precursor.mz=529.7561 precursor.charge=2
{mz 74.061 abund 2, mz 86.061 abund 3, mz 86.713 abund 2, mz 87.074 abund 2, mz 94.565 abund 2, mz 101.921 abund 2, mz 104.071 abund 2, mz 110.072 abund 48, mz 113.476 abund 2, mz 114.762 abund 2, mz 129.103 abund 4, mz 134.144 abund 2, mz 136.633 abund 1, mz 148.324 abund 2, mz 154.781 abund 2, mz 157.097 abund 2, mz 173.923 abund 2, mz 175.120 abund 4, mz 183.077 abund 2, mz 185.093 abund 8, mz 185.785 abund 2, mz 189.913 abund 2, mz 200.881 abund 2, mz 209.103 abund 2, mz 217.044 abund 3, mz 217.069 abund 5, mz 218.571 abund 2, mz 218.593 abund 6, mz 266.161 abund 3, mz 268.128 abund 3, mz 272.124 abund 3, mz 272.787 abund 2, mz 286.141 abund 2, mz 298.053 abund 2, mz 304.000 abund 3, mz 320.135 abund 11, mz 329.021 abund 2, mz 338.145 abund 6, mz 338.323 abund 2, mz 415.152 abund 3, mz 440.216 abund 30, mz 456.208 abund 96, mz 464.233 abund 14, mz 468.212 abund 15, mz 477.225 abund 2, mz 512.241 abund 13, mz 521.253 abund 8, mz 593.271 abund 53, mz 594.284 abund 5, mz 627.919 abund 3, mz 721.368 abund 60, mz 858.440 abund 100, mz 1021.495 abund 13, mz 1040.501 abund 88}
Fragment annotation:
175.120: y1 +R
464.233: y4 +AMS
593.271: y5 +E
721.368: y6 +K
858.440: y7 +H
338.145: b3 +EAH
183.077: b2-H2O
320.135: b3-H2O
521.253: parent-NH3^2
209.103: int(AH)
266.161: int(HK)
110.072: immonium H
Rank 1: EAHKEAMSR, probability 0.95
PTMs: none | Elemental formula: C42H71N15O15S | Theoretical neutral mass: 1057.4975 Da | Matched intensity: 47% | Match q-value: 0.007 | Protein's organism: Homo sapiens | Precursor neutral mass: 1057.498 Da | Residues the ladder does not order: E1-A2, A6-S8

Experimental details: Organism: Homo sapiens. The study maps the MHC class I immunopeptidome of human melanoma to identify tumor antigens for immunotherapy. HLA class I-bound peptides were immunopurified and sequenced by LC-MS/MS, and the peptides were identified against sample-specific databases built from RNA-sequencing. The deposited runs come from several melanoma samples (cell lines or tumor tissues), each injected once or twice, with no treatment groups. Conditions of this sample: extract: MHC class I immunoprecipitated peptides. Protease: none. Data acquired on orbitrap.